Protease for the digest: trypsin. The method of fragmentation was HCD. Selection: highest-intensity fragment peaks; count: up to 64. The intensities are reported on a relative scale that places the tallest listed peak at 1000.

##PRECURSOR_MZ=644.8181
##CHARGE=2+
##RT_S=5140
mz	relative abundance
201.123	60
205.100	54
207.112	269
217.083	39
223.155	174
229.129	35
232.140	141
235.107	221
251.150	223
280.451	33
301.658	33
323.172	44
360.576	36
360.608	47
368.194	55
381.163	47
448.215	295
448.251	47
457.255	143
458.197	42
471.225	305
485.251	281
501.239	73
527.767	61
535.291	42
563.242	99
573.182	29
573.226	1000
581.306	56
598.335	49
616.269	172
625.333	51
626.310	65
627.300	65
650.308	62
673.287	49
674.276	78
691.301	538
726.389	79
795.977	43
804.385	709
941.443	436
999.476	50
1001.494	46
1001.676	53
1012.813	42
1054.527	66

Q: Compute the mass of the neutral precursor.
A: 1287.622 Da; that is (m/z − 1.00728) times 2.

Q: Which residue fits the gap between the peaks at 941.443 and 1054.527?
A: Measured gap 113.084 versus residue mass 113.084: a match to leucine or isoleucine (L/I).

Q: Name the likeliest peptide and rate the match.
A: SFLHIQDSEGR (0.99)

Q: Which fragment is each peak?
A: [(232.140, "y2"), (448.215, "y4"), (563.242, "y5"), (691.301, "y6"), (804.385, "y7"), (941.443, "y8"), (471.225, "y8++"), (1054.527, "y9"), (527.767, "y9++"), (235.107, "b2"), (485.251, "b4"), (598.335, "b5"), (726.389, "b6"), (673.287, "y6-H2O"), (674.276, "y6-NH3"), (207.112, "a2"), (457.255, "a4"), (217.083, "SE internal"), (223.155, "LH-CO internal"), (251.150, "LH internal")]

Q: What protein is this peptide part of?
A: Lysine--tRNA ligase (lysS, Q8KCM7), residues 83 to 93.

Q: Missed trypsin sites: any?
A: No missed sites.

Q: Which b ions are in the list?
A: b2, b4, b5 and b6.

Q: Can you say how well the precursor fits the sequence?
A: Error +0.7 ppm vs. calculated m/z 644.8177.